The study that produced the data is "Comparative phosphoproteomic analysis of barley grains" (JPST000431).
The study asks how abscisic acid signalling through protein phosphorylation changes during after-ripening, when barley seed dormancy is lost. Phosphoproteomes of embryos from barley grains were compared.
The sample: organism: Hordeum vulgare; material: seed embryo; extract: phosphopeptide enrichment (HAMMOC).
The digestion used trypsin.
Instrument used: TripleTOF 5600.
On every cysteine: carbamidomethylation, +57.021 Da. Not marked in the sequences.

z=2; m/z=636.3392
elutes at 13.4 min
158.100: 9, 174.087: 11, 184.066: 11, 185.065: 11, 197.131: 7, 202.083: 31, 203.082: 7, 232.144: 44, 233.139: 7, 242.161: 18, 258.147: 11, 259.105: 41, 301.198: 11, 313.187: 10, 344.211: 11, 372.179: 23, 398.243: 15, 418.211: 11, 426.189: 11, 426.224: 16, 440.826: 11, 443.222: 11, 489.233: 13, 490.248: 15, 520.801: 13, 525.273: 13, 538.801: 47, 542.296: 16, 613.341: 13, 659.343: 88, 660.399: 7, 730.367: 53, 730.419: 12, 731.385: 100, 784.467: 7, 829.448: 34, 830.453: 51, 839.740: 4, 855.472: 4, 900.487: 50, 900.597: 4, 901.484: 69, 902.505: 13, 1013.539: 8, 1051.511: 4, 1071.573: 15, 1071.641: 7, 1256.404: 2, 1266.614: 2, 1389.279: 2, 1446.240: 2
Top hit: NSGLAVAGLAADGR 99%
Mods: none; Precursor error: +0.7 ppm; Bonds covered: 9 of 13; Order not shown by the fragments: N1-S2, G8-L9, A11-D12, G13-R14
Identified fragments: 174.087 (a2); 202.083 (b2); 232.144 (y2); 258.147 (int(SGL)); 259.105 (b3); 313.187 (int(AGLA)); 418.211 (y4); 443.222 (b5); 489.233 (y5); 525.273 (b6-NH3); 542.296 (b6); 613.341 (b7); 659.343 (y7); 829.448 (y9); 900.487 (y10)